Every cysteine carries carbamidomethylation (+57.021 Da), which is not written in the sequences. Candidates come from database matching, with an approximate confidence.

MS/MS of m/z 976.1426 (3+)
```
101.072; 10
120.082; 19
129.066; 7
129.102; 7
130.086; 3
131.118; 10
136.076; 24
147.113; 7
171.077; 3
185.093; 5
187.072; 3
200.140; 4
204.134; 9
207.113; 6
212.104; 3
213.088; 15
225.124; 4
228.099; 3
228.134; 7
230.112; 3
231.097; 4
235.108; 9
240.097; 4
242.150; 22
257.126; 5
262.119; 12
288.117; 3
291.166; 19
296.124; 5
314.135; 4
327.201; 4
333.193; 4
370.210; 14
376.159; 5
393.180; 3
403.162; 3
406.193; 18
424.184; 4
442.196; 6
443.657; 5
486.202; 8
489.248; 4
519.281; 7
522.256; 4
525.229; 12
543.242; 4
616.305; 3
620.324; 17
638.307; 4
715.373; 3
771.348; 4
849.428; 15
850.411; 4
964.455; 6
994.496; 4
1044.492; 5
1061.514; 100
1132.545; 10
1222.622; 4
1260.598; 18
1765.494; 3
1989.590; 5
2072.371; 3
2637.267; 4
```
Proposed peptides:
#1 IQQYTVNFNLAGSTEGAAPDTQTIDSGK | near certain
PTMs: none
Monoisotopic mass: 2925.3992 Da
Error: +2.3 ppm
Cleavages seen: 14 of 27
Protein match: Endonuclease/exonuclease/phosphatase domain-containing protein (HMPREF9195_00879, A0AA87NV39)
Measured neutral mass: 2925.406 Da
Order taken from the database: I1-Q2, Y4-F8, N9-E15, G16-A17, T21-Q22
Explained peaks:
Imm-Q: 101.072
Imm-F: 120.082
AG internal: 129.066
y1-H2O: 129.102
y1-NH3: 130.086
Imm-Y: 136.076
y1: 147.113
PD-CO internal: 185.093
EG internal: 187.072
NL-CO internal: 200.140
y2: 204.134
TQ-H2O internal: 212.104
PD internal: 213.088
b2-NH3: 225.124
NL internal: 228.134
TQ internal: 230.112
TE internal: 231.097
b2: 242.150
QQ internal: 257.126
NF internal: 262.119
TEG internal: 288.117
y3: 291.166
PDT-H2O internal: 296.124
PDT internal: 314.135
b3: 370.210
NFN internal: 376.159
QYT internal: 393.180
y4: 406.193
PDTQ internal: 442.196
NFNL internal: 489.248
y5: 519.281
y10-H2O^2: 522.256
PDTQT internal: 543.242
b5-H2O: 616.305
y6: 620.324
b6-H2O: 715.373
y8: 849.428
y9: 964.455
b8: 994.496
y10-NH3: 1044.492
y10: 1061.514
y11: 1132.545
y13: 1260.598

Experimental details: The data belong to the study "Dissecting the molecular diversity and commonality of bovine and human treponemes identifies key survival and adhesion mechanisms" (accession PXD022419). The protease used was trypsin. Instrument = Q Exactive.